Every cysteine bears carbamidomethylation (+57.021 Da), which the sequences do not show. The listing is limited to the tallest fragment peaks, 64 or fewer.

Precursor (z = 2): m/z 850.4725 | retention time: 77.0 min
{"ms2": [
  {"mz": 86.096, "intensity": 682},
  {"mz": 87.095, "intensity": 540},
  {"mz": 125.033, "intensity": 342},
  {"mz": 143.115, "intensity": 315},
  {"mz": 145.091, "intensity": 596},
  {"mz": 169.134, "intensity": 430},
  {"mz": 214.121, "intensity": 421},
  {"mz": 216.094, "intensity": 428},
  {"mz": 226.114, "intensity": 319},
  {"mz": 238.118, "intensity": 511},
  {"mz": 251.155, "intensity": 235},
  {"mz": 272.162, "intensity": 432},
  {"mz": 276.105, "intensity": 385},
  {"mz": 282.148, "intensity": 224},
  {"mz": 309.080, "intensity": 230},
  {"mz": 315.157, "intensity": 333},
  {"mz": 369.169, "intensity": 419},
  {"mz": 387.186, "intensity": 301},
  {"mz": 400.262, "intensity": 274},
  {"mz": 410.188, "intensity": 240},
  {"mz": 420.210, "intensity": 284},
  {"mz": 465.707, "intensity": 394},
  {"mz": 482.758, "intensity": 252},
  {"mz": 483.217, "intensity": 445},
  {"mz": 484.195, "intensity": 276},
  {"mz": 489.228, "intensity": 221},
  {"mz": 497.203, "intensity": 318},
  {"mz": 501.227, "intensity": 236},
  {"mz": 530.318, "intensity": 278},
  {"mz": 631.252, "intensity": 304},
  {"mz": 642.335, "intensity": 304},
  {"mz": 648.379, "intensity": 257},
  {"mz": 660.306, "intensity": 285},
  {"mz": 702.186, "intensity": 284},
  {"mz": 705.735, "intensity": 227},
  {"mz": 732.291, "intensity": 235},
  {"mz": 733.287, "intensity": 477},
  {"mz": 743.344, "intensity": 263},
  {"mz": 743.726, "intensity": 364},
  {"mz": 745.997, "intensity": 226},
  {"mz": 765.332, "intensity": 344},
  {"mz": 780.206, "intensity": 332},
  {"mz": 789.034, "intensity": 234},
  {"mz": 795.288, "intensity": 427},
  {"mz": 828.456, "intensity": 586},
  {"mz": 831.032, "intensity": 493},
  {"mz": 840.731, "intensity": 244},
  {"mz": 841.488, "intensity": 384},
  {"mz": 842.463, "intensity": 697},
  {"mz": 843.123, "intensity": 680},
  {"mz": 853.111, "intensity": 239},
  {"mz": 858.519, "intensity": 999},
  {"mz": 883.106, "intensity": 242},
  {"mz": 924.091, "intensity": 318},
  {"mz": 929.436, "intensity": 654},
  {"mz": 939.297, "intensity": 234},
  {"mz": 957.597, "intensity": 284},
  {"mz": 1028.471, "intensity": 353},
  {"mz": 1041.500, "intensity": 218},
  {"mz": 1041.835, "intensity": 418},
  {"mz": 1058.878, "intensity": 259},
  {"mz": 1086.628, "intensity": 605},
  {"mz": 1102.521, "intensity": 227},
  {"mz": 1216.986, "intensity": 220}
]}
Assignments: y7 858.519, Imm-L/I 86.096, y9 1086.628, b5-H2O 483.217, b3 272.162, y7-NH3 841.488, b4 387.186, y8 957.597, b5-NH3 484.195, y3 400.262, b7 743.344, y5 648.379, b5 501.227
First choice: TGIS(+27.99)NIEVPITFRPK (prob. 0.75) / (+27.99)-TGISNIEVPITFRPK (prob. 0.05)
Localization is not certain.
Neutral mass: 1698.930 Da

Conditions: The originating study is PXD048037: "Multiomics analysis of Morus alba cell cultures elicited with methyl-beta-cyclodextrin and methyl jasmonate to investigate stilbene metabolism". This one is from Morus alba. Sample conditions: material: suspension culture cells; extract: total protein, phenol extraction, tryptic digest; time: 48 h. Digestion of the proteins employed trypsin. These are CID spectra acquired on 6550 iFunnel Q-TOF LC/MS.